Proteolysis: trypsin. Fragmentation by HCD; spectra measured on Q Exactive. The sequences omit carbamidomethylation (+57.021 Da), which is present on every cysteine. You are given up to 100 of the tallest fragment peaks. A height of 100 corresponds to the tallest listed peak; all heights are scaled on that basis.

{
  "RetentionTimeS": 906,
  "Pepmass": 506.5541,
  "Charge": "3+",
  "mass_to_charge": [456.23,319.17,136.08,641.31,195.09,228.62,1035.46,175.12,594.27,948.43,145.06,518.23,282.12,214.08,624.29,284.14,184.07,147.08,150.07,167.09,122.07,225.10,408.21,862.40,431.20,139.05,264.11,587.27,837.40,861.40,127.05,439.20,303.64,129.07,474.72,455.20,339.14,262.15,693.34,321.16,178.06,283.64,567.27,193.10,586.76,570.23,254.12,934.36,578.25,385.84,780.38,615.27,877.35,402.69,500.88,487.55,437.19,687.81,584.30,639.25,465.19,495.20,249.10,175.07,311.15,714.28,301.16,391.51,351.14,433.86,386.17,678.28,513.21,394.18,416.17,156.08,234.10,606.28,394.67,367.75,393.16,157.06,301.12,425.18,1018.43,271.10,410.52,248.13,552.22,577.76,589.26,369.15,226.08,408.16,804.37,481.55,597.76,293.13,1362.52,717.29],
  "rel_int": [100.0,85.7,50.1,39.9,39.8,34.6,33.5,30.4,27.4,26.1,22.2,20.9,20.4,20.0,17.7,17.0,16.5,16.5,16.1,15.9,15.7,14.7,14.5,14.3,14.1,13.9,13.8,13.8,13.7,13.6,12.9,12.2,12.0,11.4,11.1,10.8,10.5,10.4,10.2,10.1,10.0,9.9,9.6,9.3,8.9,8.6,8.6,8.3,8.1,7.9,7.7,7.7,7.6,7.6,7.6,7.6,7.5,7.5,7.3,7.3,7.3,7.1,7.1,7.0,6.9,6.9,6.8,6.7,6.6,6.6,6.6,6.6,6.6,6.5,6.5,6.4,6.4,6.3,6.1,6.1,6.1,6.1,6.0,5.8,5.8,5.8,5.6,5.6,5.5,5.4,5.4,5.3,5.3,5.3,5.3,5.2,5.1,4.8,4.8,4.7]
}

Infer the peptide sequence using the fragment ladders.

The 3+ precursor at m/z 506.5541 corresponds to a neutral mass of 1516.640 Da.

Series: y; read from: C-terminus; start: water plus a proton (19.018):
y1 175.12: +156.10 = R
y2 262.15: +87.03 = S
y3 319.17: +57.02 = G
y4 456.23: +137.06 = H
y5 584.30: +128.07 = Q
y6 641.31: +57.01 = G
y7 804.37: +163.06 = Y
y8 861.40: +57.03 = G
y9 948.43: +87.03 = S
y10 1035.46: +87.03 = S
The last y ion falls 482.19 short of MH+, which corresponds to residues not identified by this step

Stepping through the b ions from the N-terminus, beginning from a proton (1.007):
b2 145.06: +144.05 = a gap that could be G + S
b 570.23: +425.17 = residues not identified by this step
b 714.28: +144.05 = a gap that could be G + S
b 877.35: +163.07 = Y
b 934.36: +57.01 = G

Across the two ladders, b 145.06 to the complement of y 1035.46: 338.14 = residues not identified by this step

Together the steps give <144.05><338.14>SSGYGQHGSR, with each open stretch written as its mass.

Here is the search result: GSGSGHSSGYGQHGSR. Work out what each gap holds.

The gap of 144.05 is GS, calculated 144.053.
The gap of 338.14 is GSGH, calculated 338.134.
Total: 1516.640 Da calculated, 1516.640 Da from the precursor.

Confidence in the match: confident, 99%
Annotated peaks: {"127.05": "b2-18", "136.08": "Imm-Y", "145.06": "b2", "147.08": "int SS-28", "157.06": "int SS-18", "167.09": "int GH-28", "175.07": "int SS", "175.12": "y1", "184.07": "b3-18", "195.09": "int GH", "225.10": "int HS", "228.62": "y4^2+", "262.15": "y2", "264.11": "int SGH-18", "271.10": "b4-18", "282.12": "int SGH", "283.64": "y5-18^2+", "284.14": "y5-17^2+", "301.16": "y3-18", "319.17": "y3", "321.16": "y6^2+", "339.14": "int GSGH", "369.15": "int SGHS", "394.18": "y7-17^2+", "402.69": "y7^2+", "431.20": "y8^2+", "439.20": "y4-17", "456.23": "y4", "465.19": "b6-18", "474.72": "y9^2+", "487.55": "y15^3+", "500.88": "prec-17^3+", "518.23": "y10^2+", "552.22": "b7-18", "567.27": "y5-17", "570.23": "b7", "577.76": "y11-18^2+", "578.25": "y11-17^2+", "584.30": "y5", "586.76": "y11^2+", "606.28": "y12-18^2+", "615.27": "y12^2+", "624.29": "y6-17", "639.25": "b8-18", "641.31": "y6", "714.28": "b9", "804.37": "y7", "861.40": "y8", "862.40": "y8 isotope", "877.35": "b10", "934.36": "b11", "948.43": "y9", "1018.43": "y10-17", "1035.46": "y10"}